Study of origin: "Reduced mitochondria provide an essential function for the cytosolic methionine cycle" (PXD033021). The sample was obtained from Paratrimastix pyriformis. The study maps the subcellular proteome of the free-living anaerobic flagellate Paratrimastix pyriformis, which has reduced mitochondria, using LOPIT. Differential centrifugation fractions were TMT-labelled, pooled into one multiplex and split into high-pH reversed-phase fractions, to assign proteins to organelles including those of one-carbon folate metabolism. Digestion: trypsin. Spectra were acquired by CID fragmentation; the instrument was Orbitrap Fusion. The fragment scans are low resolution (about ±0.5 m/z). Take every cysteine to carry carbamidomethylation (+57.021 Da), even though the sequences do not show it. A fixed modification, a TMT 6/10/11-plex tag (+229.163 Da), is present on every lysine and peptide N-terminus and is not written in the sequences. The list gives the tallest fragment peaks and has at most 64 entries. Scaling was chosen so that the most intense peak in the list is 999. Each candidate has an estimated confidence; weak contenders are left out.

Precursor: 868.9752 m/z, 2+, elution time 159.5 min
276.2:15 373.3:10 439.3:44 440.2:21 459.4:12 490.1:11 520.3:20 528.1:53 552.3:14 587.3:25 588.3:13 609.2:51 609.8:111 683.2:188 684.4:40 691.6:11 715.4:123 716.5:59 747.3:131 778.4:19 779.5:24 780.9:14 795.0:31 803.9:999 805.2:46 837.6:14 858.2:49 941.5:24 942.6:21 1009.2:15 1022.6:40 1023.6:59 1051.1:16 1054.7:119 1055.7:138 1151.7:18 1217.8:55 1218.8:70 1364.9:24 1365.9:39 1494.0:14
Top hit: GTAQQPEIYFQLL, secure, 99%
Modifications: only the fixed ones
Molecular formula: C78[13C]4H126N17[15N]O23
Calculated mass: 1735.9348 Da
Share of listed intensity explained: 27%
Bonds covered: 7 of 12
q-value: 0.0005
Specificity: one end was not made by the enzyme
Interpreted peaks: 373.3 y3, 459.4 b3, 520.3 y4, 587.3 b4, 683.2 y5, 684.4 y5 isotope, 715.4 b5, 716.5 b5 isotope, 779.5 y6-NH3, 941.5 b7, 1022.6 y8, 1054.7 b8, 1217.8 b9, 1364.9 b10